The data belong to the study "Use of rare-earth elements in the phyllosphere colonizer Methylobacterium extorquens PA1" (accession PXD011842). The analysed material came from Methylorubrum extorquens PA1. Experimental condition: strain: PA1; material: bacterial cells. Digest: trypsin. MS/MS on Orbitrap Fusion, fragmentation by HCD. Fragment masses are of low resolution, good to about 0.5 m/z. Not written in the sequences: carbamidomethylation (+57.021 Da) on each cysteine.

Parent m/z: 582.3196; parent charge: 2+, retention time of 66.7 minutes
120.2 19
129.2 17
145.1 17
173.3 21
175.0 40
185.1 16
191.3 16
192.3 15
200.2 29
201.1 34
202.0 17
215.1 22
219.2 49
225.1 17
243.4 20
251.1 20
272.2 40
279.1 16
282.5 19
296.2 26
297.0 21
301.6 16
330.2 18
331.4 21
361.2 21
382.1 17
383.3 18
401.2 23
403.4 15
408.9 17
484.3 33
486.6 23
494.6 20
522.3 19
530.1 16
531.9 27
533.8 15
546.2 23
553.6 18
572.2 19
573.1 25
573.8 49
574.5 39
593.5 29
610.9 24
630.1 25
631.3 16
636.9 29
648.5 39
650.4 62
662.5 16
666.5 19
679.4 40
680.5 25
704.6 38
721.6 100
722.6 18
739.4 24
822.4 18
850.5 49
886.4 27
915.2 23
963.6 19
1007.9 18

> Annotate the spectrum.
120.2: immonium F
129.2: y1-H2O
173.3: a2
201.1: b2
296.2: b3-H2O
522.3: y4
573.8: parent-H2O^2+
593.5: y5
650.4: y6
721.6: y7
722.6: y7 iso1
739.4: b8-H2O
850.5: y8
886.4: b9-H2O
963.6: y9

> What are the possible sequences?
LSLEAGADFIK (prob. 0.98)

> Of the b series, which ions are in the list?
b2.

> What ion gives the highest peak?
It is y7 at m/z 721.6: the last 7 residues (AGADFIK), charge 1+.

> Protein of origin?
Deoxyribose-phosphate aldolase (deoC, Q8VMV1), residues 162 to 172 (shared; other genes: 1).

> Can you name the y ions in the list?
y4, y5, y6, y7, y8 and y9.